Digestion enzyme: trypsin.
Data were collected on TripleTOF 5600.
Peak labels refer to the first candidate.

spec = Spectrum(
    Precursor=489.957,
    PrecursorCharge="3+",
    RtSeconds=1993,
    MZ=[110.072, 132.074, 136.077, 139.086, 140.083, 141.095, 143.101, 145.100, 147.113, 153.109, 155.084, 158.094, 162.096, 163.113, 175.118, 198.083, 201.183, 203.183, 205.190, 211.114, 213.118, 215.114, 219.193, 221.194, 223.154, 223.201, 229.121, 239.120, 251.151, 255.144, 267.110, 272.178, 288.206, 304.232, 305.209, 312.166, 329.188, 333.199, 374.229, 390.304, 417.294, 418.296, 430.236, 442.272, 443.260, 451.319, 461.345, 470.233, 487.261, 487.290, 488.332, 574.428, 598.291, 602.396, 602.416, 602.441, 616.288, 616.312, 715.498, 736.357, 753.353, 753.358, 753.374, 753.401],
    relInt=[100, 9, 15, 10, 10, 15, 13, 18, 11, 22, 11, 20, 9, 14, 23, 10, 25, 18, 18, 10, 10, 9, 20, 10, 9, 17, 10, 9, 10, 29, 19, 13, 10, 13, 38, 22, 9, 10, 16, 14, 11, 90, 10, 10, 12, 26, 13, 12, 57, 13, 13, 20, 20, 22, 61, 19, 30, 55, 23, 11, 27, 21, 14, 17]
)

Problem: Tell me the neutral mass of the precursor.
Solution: The expression (m/z − 1.00728) × 3 evaluates to 1466.849 Da.

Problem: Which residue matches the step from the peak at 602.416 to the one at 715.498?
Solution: That is a gap of 113.082, so it matches leucine or isoleucine (L/I) (residue mass 113.084).

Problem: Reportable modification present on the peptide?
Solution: Yes: an iTRAQ 8-plex tag on the N-terminus.

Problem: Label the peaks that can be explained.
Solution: [(175.118, "y1"), (329.188, "y3"), (430.236, "y4"), (487.261, "y5"), (753.358, "y7"), (418.296, "b1"), (602.416, "b3"), (715.498, "b4"), (158.094, "y1-NH3"), (255.144, "y2-NH3"), (312.166, "y3-NH3"), (470.233, "y5-NH3"), (598.291, "y6-H2O"), (390.304, "a1"), (223.154, "internal-LH-CO"), (251.151, "internal-LH"), (267.110, "internal-HE"), (110.072, "immonium H"), (305.209, "intact tag")]

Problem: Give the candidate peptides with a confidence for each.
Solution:
1) [+304.2054]-LALLHEGTGPR, 99%

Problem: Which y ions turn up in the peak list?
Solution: y1, y3, y4, y5 and y7.

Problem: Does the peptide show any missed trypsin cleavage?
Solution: No missed cleavages.

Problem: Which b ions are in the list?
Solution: b1, b3 and b4.

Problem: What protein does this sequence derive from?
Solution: Structural maintenance of chromosomes protein (SMC3, A0ABI7W0R9), residues 62 to 72.